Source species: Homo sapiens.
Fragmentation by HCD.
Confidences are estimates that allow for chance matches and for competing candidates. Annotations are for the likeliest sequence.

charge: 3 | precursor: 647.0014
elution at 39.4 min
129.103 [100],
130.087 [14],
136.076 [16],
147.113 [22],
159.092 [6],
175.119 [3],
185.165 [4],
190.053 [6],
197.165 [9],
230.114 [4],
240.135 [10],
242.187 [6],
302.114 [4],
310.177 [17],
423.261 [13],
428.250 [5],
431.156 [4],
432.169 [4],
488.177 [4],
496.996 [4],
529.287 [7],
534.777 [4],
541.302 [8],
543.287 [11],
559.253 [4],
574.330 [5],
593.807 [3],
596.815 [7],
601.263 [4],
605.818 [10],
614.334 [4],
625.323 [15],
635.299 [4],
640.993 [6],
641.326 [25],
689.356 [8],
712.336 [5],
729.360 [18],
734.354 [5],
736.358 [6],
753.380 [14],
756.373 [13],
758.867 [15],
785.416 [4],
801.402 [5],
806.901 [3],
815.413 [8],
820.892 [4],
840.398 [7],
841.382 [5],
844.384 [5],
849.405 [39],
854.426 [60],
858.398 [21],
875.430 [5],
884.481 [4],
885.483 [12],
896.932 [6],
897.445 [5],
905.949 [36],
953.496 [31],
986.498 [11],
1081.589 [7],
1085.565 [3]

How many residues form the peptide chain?
Residue count: 16.

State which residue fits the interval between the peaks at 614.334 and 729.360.
The spacing of 115.026 matches asparagine (N) with deamidation, whose residue mass is 115.027.

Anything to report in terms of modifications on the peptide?
Yes. To be listed: deamidation on N6.

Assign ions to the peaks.
y1-H2O = 129.103 | y1-NH3 = 130.087 | imm(Y) = 136.076 | y1 = 147.113 | imm(W) = 159.092 | TQ internal = 230.114 | b2 = 242.187 | WN(deam) internal = 302.114 | y2 = 310.177 | y3 = 423.261 | b4 = 428.250 | EWN(deam) internal = 431.156 | GEWN(deam) internal = 488.177 | b9-NH3^2 = 534.777 | y9^2 = 541.302 | b9^2 = 543.287 | WN(deam)EK internal = 559.253 | b10^2 = 593.807 | y10-H2O^2 = 596.815 | y10^2 = 605.818 | b5 = 614.334 | y5 = 625.323 | prec-H2O^3 = 640.993 | prec-NH3^3 = 641.326 | b6-NH3 = 712.336 | b6 = 729.360 | y6-NH3 = 736.358 | y6 = 753.380 | y12^2 = 756.373 | b13^2 = 758.867 | b14-NH3^2 = 806.901 | b14^2 = 815.413 | y13^2 = 820.892 | b7-H2O = 840.398 | b7-NH3 = 841.382 | y14^2 = 849.405 | y7 = 854.426 | b7 = 858.398 | b15^2 = 896.932 | y15-NH3^2 = 897.445 | y15^2 = 905.949 | y8 = 953.496 | b8 = 986.498 | y9 = 1081.589 | b9 = 1085.565

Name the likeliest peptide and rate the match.
KLGEWN(deam)EKVTQSDLYK - 99%

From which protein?
Tumor protein D54 (TPD52L2, O43399), residues 112 to 127.

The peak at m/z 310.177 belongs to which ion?
At m/z 310.177 the ion is y2, which denotes the last 2 residues (YK), charge 1+.

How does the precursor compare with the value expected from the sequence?
Taking 646.9984 as the calculated m/z, the error equals +4.6 ppm.

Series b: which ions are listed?
b2, b4, b5, b6, b7, b8, b9, b10, b13, b14 and b15.